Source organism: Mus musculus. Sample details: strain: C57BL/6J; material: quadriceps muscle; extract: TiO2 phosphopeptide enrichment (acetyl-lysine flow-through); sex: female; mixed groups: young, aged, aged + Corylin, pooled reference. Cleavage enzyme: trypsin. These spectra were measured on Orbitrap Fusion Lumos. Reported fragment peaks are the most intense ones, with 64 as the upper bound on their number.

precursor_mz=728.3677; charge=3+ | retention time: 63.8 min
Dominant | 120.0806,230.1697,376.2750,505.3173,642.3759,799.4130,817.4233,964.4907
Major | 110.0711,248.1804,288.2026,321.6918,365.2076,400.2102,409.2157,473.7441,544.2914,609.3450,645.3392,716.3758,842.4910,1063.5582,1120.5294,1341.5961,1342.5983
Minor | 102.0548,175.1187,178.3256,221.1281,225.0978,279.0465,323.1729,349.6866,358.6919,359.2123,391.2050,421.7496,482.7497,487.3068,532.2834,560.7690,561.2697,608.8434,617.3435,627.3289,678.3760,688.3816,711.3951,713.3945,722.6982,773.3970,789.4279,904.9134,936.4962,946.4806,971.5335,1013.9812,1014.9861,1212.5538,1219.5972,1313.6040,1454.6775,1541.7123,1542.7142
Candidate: (+229.16)-EGQTATFVC(+45.99)ELSHEK(+229.16)
Reliability: 99%
Elemental formula: C88[13C]8H153N21[15N]2O30S2 | Intensity explained: 78% | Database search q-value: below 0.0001 | Species: Mus musculus | Precursor neutral mass: 2182.081 Da
Peak labels:
102.0548 immonium E
110.0711 immonium H
120.0806 immonium F
225.0978 internal SH
230.1697 tag ion
279.0465 internal C(+45.99)E
321.6918 y3²⁺
359.2123 b1
365.2076 y4²⁺
376.2750 y1
421.7496 y5²⁺
487.3068 y2-H2O
505.3173 y2
544.2914 b3
560.7690 y7²⁺
561.2697 y7²⁺ iso1
617.3435 a4
627.3289 b4-H2O
642.3759 y3
645.3392 b4
688.3816 a5
711.3951 y4-H2O
716.3758 b5
789.4279 a6
799.4130 b6-H2O
817.4233 b6
842.4910 y5
936.4962 a7
946.4806 b7-H2O
964.4907 b7
971.5335 y6
1063.5582 b8
1120.5294 y7
1212.5538 b9
1219.5972 y8
1313.6040 a10
1341.5961 b10
1342.5983 b10 iso1
1454.6775 b11
1541.7123 b12
1542.7142 b12 iso1